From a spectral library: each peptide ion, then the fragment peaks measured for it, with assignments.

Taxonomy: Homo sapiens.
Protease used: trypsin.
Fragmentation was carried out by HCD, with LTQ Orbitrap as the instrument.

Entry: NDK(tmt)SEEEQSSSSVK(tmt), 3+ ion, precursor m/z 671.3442
101.070	9	immonium Q
102.055	14	immonium E
112.050	29	?
136.062	28	?
147.076	7	internal SS-CO
152.057	43	?
171.076	3	?
173.506	18	?
175.071	3	internal SS
181.060	3	?
198.087	4	internal QS-H2O
199.071	12	internal SE-H2O
216.097	7	internal QS
217.082	13	internal SE
230.077	3	b2+
230.170	45	intact tag
231.098	3	internal EE-CO
240.098	19	internal EQ-H2O
241.082	19	internal EE-H2O
244.093	3	?
258.108	11	internal EQ
259.092	12	internal EE
294.171	9	b3++
310.103	4	?
313.113	3	?
313.243	10	?
327.129	4	?
328.114	6	internal SEE-H2O
330.060	9	?
330.270	10	?
341.110	3	?
346.124	7	internal SEE
348.071	4	?
351.129	3	?
352.114	3	?
369.140	13	internal EEQ-H2O
370.124	3	?
376.276	100	y1+
384.688	3	?
387.152	3	internal EEQ
426.836	2	?
426.914	3	?
427.286	3	internal K(tmt)S-H2O
439.146	2	?
445.299	3	internal K(tmt)S
449.213	3	?
457.727	3	b6-H2O++
458.219	3	b6-NH3++
466.731	3	b6++
467.264	10	y7-H2O++
473.291	7	internal DK(tmt)
474.340	3	?
475.344	53	y2+
504.729	4	?
513.730	3	?
522.246	7	b7-H2O++
522.741	3	b7-NH3++
531.251	6	b7++
539.764	3	?
561.373	3	?
562.376	70	y3+
574.339	3	internal K(tmt)SE
586.773	3	b8-NH3++
587.335	27	b3+
613.388	4	?
622.847	3	?
631.399	4	y4-H2O+
639.337	3	?
649.408	74	y4+
674.366	22	b4+
689.364	3	internal DK(tmt)SE
700.418	7	?
703.383	8	internal K(tmt)SEE
718.432	9	y5-H2O+
735.439	3	?
736.440	76	y5+
775.414	4	a5+
785.396	7	b5-H2O+
786.385	4	b5-NH3+
787.449	10	?
803.409	38	b5+
805.461	10	y6-H2O+
814.414	3	?
818.408	3	?
822.461	3	?
823.471	76	y6+
828.397	3	?
832.423	3	?
904.459	9	a6+
915.432	10	b6-NH3+
932.453	34	b6+
934.506	8	y7-NH3+
947.456	3	?
951.536	12	y7+
1033.498	7	a7+
1044.465	2	b7-NH3+
1061.492	36	b7+
1080.577	7	y8+
1189.553	4	b8+
1907.698	2	?
How sure: high

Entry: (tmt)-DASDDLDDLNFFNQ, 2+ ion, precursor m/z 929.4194
101.070	3	immonium Q
103.567	1	?
103.750	2	?
109.008	1	?
109.140	2	?
114.490	2	?
114.791	2	?
114.955	2	?
120.076	2	?
120.081	40	immonium F
121.309	2	?
135.011	2	?
136.536	2	?
143.158	2	?
143.595	3	?
147.076	12	y1+
152.056	2	?
159.984	2	?
173.504	22	?
173.513	6	?
194.291	2	?
201.123	3	internal DL-CO
202.081	3	?
217.097	4	?
226.082	5	?
227.066	5	?
228.134	3	internal LN
229.118	4	internal DL
234.123	10	internal NF-CO
244.092	20	y2-NH3+
244.687	3	?
245.091	3	?
261.119	24	y2+
262.118	18	internal NF
263.101	3	?
267.149	10	internal FF-CO
295.144	3	internal FF
329.422	3	?
332.131	2	?
344.144	3	internal DDL
345.197	8	b1+
374.133	3	?
391.161	10	y3-NH3+
408.186	4	y3+
409.186	4	internal NFF
416.234	5	b2+
423.704	3	?
426.861	4	?
426.897	4	?
426.926	4	?
457.509	3	?
503.268	4	b3+
580.847	3	?
594.781	4	?
614.476	3	?
618.293	21	b4+
677.348	3	?
716.823	3	?
725.830	5	?
733.319	74	b5+
846.402	20	b6+
925.669	3	?
933.683	3	?
961.429	24	b7+
1058.445	8	b8-H2O+
1059.432	3	?
1076.455	100	b8+
1189.536	24	b9+
1275.588	5	a10+
1303.583	28	b10+
1688.374	3	?
How sure: high

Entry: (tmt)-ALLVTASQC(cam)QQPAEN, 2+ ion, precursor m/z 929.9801
101.071	3	immonium Q
102.054	3	immonium E
102.073	2	?
103.837	3	?
103.841	3	?
106.716	3	?
109.265	3	?
109.371	3	?
109.376	2	?
114.910	3	?
115.434	3	?
115.814	3	?
116.017	2	?
120.080	4	?
121.762	3	?
121.766	3	?
133.043	5	immonium C(cam)
133.060	8	y1+
136.623	3	?
139.427	3	?
141.102	24	internal PA-CO
144.657	3	?
145.025	4	?
145.034	3	?
152.056	5	?
154.227	3	?
157.874	3	?
158.700	4	?
169.097	48	internal PA
169.133	4	?
173.507	32	?
175.118	4	?
187.686	4	?
201.087	16	internal AE
212.246	4	?
226.082	11	?
227.066	7	?
227.102	8	?
230.169	26	intact tag
242.113	5	?
244.093	46	y2-H2O+
245.077	15	y2-NH3+
262.103	32	y2+
272.070	5	?
273.212	6	a1+
289.096	20	internal QC(cam)
298.139	78	internal PAE
301.207	8	b1+
315.130	5	y3-H2O+
329.082	4	?
333.140	7	y3+
355.243	5	?
376.275	9	?
390.761	5	?
400.128	15	?
413.166	20	y4-NH3+
414.290	23	b2+
417.153	15	internal QC(cam)Q
427.831	4	?
427.865	7	?
427.895	5	?
430.192	100	y4+
512.760	5	?
527.374	72	b3+
540.240	8	y5-H2O+
626.442	88	b4+
626.607	5	?
631.203	5	?
683.465	5	?
705.917	15	?
709.478	7	b5-H2O+
727.493	60	b5+
780.516	24	b6-H2O+
798.527	46	b6+
803.481	16	?
867.549	9	b7-H2O+
885.560	38	b7+
886.575	5	?
902.585	6	?
995.606	24	b8-H2O+
1013.618	24	b8+
1053.021	6	?
1173.647	17	b9+
1190.673	8	?
1273.734	5	?
1301.705	21	b10+
1318.734	9	?
1429.758	22	b11+
1461.350	5	?
How sure: high